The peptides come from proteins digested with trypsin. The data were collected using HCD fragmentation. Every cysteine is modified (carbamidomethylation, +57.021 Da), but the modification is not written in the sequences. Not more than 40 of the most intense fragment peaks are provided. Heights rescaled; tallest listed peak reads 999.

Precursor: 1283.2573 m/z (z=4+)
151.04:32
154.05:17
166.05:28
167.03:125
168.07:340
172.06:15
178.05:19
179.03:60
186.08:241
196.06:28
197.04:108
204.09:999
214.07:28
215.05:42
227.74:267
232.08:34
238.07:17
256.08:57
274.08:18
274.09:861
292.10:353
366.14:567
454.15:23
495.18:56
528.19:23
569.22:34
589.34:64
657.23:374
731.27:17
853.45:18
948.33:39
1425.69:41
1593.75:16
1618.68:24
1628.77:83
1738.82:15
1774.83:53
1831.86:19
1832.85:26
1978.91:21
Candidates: no confident match